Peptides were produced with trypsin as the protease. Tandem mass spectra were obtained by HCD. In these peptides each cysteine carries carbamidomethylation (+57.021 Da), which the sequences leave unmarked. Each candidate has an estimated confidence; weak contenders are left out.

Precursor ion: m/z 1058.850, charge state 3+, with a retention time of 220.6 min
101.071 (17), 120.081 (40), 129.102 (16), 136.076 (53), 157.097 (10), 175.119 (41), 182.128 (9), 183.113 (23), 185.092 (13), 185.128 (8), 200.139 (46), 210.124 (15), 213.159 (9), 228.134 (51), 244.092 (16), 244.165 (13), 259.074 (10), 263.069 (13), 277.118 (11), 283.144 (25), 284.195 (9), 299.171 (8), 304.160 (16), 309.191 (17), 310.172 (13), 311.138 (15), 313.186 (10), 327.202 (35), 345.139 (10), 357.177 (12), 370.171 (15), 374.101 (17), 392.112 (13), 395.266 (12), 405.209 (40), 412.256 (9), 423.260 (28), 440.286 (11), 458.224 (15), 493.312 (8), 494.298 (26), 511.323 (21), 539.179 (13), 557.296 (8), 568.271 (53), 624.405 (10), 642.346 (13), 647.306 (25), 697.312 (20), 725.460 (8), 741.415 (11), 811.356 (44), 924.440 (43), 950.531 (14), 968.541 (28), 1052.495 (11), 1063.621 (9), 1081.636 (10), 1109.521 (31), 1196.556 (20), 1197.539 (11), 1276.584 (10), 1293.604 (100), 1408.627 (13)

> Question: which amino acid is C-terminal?
R, arginine.

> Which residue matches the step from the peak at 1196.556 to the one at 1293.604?
Spacing 97.048 -> proline (P), residue mass 97.053.

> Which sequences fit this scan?
QVVIALTGGELVYFEM(ox)DPSGQLNEYTER
Est. probability: 99%
Could also be: none in contention

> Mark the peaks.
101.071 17 a1
120.081 40 F immonium
129.102 16 unknown
136.076 53 Y immonium
157.097 10 internal PS-CO
175.119 41 y1
182.128 9 unknown
183.113 23 unknown
185.092 13 internal PS
185.128 8 internal IA
200.139 46 a2
210.124 15 b2-H2O
213.159 9 internal VI
228.134 51 b2
244.092 16 internal NE
244.165 13 unknown
259.074 10 unknown
263.069 13 internal M(ox)D
277.118 11 internal FE
283.144 25 internal YF-CO
284.195 9 internal VIA
299.171 8 internal GQL
304.160 16 y2
309.191 17 b3-H2O
310.172 13 b3-NH3
311.138 15 internal YF
313.186 10 unknown
327.202 35 b3
345.139 10 internal TGGE
357.177 12 internal LNE
370.171 15 internal PSGQ
374.101 17 internal EM(ox)D-H2O
392.112 13 internal EM(ox)D
395.266 12 unknown
405.209 40 y3
412.256 9 unknown
423.260 28 b4-NH3
440.286 11 b4
458.224 15 unknown
493.312 8 b5-H2O
494.298 26 b5-NH3
511.323 21 b5
539.179 13 internal FEM(ox)D
557.296 8 unknown
568.271 53 y4
624.405 10 b6
642.346 13 unknown
647.306 25 y11^2
697.312 20 y5
725.460 8 b7
741.415 11 unknown
811.356 44 y6
924.440 43 y7
950.531 14 b10-H2O
968.541 28 b10
1052.495 11 y8
1063.621 9 b11-H2O
1081.636 10 unknown
1109.521 31 y9
1196.556 20 y10
1197.539 11 unknown
1276.584 10 y11-NH3
1293.604 100 y11
1408.627 13 y12

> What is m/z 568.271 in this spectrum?
m/z 568.271, ion y4, the last 4 residues (YTER), charge 1+.

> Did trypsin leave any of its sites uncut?
No, none.

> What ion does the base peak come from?
The m/z 1293.604 peak is y11, meaning the last 11 residues (PSGQLNEYTER), charge 1+.